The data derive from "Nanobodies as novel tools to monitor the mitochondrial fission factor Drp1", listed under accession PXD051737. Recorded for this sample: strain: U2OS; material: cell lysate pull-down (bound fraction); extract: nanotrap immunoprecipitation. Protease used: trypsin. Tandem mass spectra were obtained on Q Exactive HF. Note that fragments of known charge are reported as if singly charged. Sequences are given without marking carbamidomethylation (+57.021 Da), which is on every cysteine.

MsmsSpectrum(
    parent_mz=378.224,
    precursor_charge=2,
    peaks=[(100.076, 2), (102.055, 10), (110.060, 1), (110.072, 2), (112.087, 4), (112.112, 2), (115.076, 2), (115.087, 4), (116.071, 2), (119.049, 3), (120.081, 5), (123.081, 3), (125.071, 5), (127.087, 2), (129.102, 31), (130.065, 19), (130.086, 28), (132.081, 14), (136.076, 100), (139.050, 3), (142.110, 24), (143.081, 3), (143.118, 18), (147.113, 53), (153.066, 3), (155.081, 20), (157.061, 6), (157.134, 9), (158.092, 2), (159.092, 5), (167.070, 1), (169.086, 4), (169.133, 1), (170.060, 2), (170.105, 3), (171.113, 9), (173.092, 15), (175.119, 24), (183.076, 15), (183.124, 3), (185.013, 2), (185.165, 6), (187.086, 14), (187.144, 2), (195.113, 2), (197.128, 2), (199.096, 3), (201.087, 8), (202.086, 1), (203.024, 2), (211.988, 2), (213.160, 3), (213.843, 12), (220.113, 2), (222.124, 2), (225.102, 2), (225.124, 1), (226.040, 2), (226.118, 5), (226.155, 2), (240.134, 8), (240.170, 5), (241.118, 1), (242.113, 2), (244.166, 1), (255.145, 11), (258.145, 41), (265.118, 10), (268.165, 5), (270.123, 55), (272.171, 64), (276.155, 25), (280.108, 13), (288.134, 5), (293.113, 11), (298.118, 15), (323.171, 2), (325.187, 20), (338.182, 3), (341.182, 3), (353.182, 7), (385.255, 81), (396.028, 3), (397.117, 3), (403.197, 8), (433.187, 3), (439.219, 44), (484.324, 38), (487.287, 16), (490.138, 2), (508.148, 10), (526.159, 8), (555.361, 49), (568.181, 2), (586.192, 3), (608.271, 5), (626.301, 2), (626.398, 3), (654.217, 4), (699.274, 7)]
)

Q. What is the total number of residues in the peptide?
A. Peptide length = 7 residues.

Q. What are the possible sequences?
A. EAAVIPR
Confidence: high
Close rivals: none close

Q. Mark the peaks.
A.
- 102.055: a1
- 112.087: imm. R-NH3
- 158.092: y1-NH3
- 173.092: a2
- 175.119: y1
- 183.076: b2-H2O
- 201.087: b2
- 255.145: y2-NH3
- 272.171: y2
- 353.182: b4-H2O
- 385.255: y3
- 484.324: y4
- 555.361: y5
- 626.398: y6